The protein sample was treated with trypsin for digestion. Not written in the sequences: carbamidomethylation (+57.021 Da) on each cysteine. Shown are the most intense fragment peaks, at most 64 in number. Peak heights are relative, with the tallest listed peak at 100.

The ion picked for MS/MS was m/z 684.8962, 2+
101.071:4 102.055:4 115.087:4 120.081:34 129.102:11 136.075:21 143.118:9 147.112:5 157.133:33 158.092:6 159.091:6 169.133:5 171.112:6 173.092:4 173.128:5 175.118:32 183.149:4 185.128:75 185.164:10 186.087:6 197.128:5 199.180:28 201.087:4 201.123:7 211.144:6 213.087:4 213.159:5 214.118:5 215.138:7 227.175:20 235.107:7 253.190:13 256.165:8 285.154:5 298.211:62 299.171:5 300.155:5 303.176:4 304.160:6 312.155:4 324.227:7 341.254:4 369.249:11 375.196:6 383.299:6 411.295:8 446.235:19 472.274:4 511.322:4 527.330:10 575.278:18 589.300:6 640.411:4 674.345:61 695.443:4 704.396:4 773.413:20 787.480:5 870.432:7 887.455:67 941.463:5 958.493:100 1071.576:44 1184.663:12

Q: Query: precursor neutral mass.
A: With 1.00728 as the proton mass, (m/z − 1.00728) × 2 = 1367.778 Da.

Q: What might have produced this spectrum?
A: ALLLANVVEAAER
Confidence: very high

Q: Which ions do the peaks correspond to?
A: 175.118 is y1, 304.160 is y2, 375.196 is y3, 446.235 is y4, 575.278 is y5, 674.345 is y6, 773.413 is y7, 887.455 is y8, 958.493 is y9, 1071.576 is y10, 1184.663 is y11, 185.128 is b2, 298.211 is b3, 411.295 is b4, 695.443 is b7, 158.092 is y1-NH3, 870.432 is y8-NH3, 941.463 is y9-NH3, 157.133 is a2, 383.299 is a4, 173.092 is internal EA-CO, 186.087 is internal AN, 199.180 is internal LL-CO, 201.087 is internal EA, 214.118 is internal NV, 227.175 is internal LL, 285.154 is internal ANV, 299.171 is internal LAN, 300.155 is internal VEA, 102.055 is imm. E